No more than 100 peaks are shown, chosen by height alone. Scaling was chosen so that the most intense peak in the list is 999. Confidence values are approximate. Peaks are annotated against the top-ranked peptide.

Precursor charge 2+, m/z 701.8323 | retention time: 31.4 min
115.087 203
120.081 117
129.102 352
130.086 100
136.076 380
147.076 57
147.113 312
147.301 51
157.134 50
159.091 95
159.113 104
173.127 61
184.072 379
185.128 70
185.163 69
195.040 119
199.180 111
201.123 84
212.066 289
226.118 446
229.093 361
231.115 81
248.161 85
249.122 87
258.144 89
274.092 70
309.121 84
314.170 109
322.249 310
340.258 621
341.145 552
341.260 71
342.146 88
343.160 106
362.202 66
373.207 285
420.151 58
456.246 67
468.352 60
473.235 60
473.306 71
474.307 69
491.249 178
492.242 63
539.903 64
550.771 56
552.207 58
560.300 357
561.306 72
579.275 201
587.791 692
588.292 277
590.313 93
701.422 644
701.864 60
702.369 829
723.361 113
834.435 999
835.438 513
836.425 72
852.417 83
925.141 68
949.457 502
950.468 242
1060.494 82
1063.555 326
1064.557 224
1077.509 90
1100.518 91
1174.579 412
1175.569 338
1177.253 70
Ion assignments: 147.113 is y1, 248.161 is y2, 362.202 is y3, 491.249 is y4, 590.313 is y5, 834.435 is y7, 949.457 is y8, 1174.579 is y10, 587.791 is y10²⁺, 229.093 is b2, 129.102 is y1-H2O, 130.086 is y1-NH3, 473.235 is y4-H2O, 1060.494 is y9-NH3, 579.275 is y10-NH3²⁺, 212.066 is b2-NH3, 309.121 is b3-NH3, 552.207 is b5-NH3, 226.118 is internal-PQ, 341.145 is internal-PQD, 343.160 is internal-VEN, 120.081 is F immonium, 342.146 is internal-PQD isotope, 588.292 is y10²⁺ isotope, 835.438 is y7 isotope, 950.468 is y8 isotope
Assignment: NNPQDPFVENTK
P(correct): 0.99
Precursor mass error: -1.7 ppm
Matched intensity: 49%
Precursor neutral mass: 1401.650 Da

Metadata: Species sampled: Homo sapiens. Sample details: method: Q Exactive, LC-MS/MS. Frag. method: HCD.